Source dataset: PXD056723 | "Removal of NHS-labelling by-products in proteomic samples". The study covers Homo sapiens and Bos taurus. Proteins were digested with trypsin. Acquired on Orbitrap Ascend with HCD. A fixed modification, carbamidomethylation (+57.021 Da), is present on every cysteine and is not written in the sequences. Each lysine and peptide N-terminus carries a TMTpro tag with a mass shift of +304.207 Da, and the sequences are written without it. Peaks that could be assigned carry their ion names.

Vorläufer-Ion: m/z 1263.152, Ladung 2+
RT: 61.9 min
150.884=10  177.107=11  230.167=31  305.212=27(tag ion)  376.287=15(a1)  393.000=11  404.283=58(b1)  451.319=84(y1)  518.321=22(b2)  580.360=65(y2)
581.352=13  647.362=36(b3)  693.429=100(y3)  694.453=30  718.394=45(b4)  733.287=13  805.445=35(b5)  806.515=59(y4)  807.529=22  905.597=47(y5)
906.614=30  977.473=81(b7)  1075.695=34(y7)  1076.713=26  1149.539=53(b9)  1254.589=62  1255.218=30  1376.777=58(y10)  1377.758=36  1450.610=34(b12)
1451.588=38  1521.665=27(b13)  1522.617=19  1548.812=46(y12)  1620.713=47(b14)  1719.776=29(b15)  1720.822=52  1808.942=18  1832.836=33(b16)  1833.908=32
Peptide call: VNEASGDGDGEDAVVILEK
Assignment confidence: near certain
Could also be: none
Modified residues: only the fixed ones
Calculated mass: 2524.3154 Da
Bond coverage: 14 of 18
Order not fixed by the main ion series: G6-D7, G8-D9, G10-D12